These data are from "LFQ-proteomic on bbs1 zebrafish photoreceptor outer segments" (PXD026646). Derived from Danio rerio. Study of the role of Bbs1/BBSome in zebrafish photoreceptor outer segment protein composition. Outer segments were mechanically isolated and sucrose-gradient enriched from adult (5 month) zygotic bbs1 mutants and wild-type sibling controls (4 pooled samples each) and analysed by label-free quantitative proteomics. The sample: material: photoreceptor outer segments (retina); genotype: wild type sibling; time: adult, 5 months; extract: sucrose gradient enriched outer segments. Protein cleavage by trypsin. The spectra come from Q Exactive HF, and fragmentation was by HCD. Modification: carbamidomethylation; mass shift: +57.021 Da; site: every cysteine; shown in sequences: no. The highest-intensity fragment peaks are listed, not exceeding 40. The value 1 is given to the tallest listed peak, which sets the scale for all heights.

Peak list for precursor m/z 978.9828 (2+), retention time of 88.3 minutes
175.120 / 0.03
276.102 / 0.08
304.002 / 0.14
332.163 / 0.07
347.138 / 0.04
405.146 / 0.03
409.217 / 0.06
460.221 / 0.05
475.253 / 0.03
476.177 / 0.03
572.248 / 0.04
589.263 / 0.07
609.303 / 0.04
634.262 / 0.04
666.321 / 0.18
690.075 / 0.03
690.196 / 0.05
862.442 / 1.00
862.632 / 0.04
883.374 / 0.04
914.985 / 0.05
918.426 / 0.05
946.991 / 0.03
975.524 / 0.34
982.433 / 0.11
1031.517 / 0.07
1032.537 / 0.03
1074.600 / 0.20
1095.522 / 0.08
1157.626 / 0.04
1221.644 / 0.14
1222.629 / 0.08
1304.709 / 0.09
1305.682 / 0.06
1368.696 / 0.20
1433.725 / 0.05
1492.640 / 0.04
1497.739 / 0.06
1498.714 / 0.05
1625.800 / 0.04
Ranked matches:
1. LAM(+15.99)QEFM(+15.99)VLPVGAESFR [high]
Formula: C87H137N21O26S2
Theoretical neutral mass: 1955.9485 Da
Intensity explained: 77%
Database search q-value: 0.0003
From protein: phosphopyruvate hydratase (eno2, Q6GQM9)
Position in protein: 163-179
Measured neutral mass: 1955.951 Da
Residues whose order the peaks leave open: L1-M3, P10-V11, A13-E14, S15-F16
Fragment ions: 175.120 = y1; 276.102 = int M(+15.99)Q; 332.163 = b3; 347.138 = int AM(+15.99)Q; 405.146 = int M(+15.99)QE; 409.217 = y3; 460.221 = b4; 572.248 = b5-17; 589.263 = b5; 609.303 = y5; 666.321 = y6; 862.442 = y8; 883.374 = b7; 975.524 = y9; 982.433 = b8; 1031.517 = b9-64; 1074.600 = y10; 1095.522 = b9; 1157.626 = y11-64; 1221.644 = y11; 1368.696 = y12; 1497.739 = y13; 1625.800 = y14